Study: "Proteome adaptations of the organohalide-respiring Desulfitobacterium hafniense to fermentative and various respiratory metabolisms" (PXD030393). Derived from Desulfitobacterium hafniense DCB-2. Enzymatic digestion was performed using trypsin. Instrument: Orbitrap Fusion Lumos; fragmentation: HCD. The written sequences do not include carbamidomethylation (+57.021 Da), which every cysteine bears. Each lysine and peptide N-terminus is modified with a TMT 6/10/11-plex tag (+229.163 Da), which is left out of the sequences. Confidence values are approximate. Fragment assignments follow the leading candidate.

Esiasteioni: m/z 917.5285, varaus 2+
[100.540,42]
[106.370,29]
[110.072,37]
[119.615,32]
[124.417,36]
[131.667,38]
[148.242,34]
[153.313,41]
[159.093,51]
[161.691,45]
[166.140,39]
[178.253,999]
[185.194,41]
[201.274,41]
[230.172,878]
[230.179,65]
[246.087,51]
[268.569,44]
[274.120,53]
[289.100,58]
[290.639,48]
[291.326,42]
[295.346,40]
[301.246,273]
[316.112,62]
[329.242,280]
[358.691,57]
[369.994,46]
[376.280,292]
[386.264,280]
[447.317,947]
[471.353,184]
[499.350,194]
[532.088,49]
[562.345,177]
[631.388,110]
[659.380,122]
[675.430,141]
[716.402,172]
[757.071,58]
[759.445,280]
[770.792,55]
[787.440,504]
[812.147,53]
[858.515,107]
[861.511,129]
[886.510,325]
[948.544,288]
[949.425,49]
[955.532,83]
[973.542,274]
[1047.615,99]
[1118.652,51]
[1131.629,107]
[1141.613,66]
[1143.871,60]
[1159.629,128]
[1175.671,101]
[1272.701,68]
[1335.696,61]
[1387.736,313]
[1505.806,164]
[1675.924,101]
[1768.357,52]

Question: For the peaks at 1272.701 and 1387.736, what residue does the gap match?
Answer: Peak-to-peak difference 115.035; matches aspartate (D), residue mass 115.027.

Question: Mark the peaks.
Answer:
mz,ion
376.280,y_1
447.317,y_2
562.345,y_3
675.430,y_4
861.511,y_5
948.544,y_6
1047.615,y_7
1118.652,y_8
1175.671,y_9
1335.696,y_10
1505.806,y_12
329.242,b_1
386.264,b_2
499.350,b_3
659.380,b_4
716.402,b_5
787.440,b_6
886.510,b_7
973.542,b_8
1159.629,b_9
1272.701,b_10
1387.736,b_11
955.532,b_8-H2O
1141.613,b_9-H2O
301.246,a_1
471.353,a_3
631.388,a_4
759.445,a_6
858.515,a_7
1131.629,a_9
274.120,int. SW
289.100,int. CGA
159.093,immonium W
230.172,cleaved tag

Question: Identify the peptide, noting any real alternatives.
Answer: VGLCGAVSWLDAK (prob. 99%)

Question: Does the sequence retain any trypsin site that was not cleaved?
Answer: No, none.

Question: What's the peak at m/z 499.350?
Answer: The identity of the m/z 499.350 peak is b_3: the first 3 residues (VGL), charge 1+.